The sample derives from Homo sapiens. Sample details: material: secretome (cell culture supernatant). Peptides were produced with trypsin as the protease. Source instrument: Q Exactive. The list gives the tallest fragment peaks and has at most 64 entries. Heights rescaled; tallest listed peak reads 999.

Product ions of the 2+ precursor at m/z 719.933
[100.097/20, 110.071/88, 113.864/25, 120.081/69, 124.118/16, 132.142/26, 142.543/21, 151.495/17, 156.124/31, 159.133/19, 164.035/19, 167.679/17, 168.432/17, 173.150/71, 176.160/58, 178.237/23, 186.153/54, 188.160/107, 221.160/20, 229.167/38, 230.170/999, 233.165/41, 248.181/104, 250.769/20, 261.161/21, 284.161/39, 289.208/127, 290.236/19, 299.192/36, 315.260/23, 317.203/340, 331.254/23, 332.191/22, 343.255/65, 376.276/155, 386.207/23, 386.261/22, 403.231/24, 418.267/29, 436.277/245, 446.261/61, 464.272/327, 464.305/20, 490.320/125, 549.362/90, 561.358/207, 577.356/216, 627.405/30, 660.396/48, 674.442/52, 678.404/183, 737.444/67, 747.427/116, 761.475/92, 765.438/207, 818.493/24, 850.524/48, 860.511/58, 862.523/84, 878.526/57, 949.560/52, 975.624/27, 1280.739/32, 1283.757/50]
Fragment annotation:
376.276  y1
490.320  y2
561.358  y3
674.442  y4
761.475  y5
862.523  y6
317.203  b1
464.272  b2
577.356  b3
678.404  b4
765.438  b5
878.526  b6
949.560  b7
446.261  b2-H2O
660.396  b4-H2O
747.427  b5-H2O
860.511  b6-H2O
289.208  a1
436.277  a2
549.362  a3
737.444  a5
850.524  a6
233.165  int FI-CO
261.161  int FI
386.207  int SIAN
120.081  imm F
230.170  tag ion
Best hit: [TMT6plex]-SFITSIANK[TMT6plex] - 90%
Modified residues: a TMT 6/10/11-plex tag on the N-terminus and a TMT 6/10/11-plex tag on K9; Formula: C60[13C]8H113N13[15N]2O18; Share of listed intensity explained: 76%; Bond coverage: 8 of 8; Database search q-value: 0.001; Source protein: Dihydropyrimidine dehydrogenase [NADP(+)] (DPYD, Q12882); Protein's organism: Homo sapiens; Measured neutral mass: 1437.851 Da; Order taken from the database: none